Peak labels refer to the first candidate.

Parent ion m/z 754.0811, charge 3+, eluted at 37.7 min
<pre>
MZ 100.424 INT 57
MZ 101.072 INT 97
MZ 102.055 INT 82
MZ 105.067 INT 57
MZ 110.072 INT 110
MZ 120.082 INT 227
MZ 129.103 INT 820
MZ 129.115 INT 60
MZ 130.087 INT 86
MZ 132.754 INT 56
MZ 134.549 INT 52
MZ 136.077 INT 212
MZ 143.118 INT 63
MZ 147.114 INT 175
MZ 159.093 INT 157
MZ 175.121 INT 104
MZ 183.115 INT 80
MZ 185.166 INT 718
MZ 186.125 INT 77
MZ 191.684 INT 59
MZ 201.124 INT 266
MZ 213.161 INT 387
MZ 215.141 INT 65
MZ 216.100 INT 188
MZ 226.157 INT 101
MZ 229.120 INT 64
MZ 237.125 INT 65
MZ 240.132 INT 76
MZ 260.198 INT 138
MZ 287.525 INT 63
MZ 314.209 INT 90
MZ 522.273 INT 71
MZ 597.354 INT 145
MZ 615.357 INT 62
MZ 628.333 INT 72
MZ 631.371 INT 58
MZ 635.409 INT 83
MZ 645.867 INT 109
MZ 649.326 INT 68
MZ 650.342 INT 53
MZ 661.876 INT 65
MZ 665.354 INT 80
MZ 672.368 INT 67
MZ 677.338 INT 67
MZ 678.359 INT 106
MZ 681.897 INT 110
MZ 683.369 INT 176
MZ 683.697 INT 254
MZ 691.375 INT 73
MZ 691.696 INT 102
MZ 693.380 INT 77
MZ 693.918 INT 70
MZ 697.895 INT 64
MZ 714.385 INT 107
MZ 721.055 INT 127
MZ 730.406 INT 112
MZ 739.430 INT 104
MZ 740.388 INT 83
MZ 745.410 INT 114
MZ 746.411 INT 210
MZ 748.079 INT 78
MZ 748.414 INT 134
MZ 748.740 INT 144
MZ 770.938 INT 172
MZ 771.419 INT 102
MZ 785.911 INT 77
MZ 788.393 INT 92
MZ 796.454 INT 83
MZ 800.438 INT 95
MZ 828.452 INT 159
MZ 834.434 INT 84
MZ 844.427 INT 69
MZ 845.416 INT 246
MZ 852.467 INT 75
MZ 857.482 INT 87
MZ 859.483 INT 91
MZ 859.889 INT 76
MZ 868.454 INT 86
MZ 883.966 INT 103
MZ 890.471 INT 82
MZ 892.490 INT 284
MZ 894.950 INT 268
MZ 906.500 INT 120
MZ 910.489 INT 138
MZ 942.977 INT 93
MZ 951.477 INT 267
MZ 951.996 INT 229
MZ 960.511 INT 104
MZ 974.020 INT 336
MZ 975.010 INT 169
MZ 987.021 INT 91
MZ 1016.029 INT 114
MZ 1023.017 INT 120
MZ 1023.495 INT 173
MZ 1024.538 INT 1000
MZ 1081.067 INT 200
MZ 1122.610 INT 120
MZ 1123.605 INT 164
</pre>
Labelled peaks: 147.11 y1 +K; 260.20 y2 +L; 906.50 y8; 645.87 y11(2+) +REV; 714.39 y12(2+) +H; 770.94 y13(2+) +L; 828.45 y14(2+) +D; 892.49 y15(2+) +Q; 974.02 y16(2+) +Y; 1024.54 y17(2+) +T; 1081.07 y18(2+) +L; 721.06 y18(3+); 213.16 b2 +VL; 314.21 b3 +T; 628.33 b10(2+); 951.48 b16(2+); 129.10 y1-18; 130.09 y1-17; 883.97 y15-17(2+); 1016.03 y17-17(2+); 942.98 b16-17(2+); 185.17 a2; 748.08 precursor-18(3+); 748.41 precursor-17(3+); 101.07 Q immonium; 102.06 E immonium; 110.07 H immonium; 120.08 F immonium; 129.12 R immonium; 136.08 Y immonium
Best hit: VLTYQDLHREVSQFANVLK
Reliability: 99%
Mods: none | Elemental formula: C102H162N28O30 | Mass error: +9.0 ppm | Cleavages seen: 13 of 18 | Source protein: Acetyl-coenzyme A synthetase (acsA, A0A8S0W2W4) | Taxon: Acididesulfobacillus acetoxydans | Precursor neutral mass: 2259.221 Da

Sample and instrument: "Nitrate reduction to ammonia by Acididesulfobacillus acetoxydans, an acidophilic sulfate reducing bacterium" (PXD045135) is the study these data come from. Species sampled: Acididesulfobacillus acetoxydans. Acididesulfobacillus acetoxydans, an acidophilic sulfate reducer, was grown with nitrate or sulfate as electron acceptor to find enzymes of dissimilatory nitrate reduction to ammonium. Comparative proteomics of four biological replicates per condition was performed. Sample details: strain: DSM 29876; material: cells; medium: anoxic basal medium with glycerol and yeast extract; time: mid-exponential phase; treatment: sulfate as electron acceptor (20 mM sulfate). The protease here was trypsin. Instrument used: Orbitrap Exploris 480. Fragmentation used: HCD.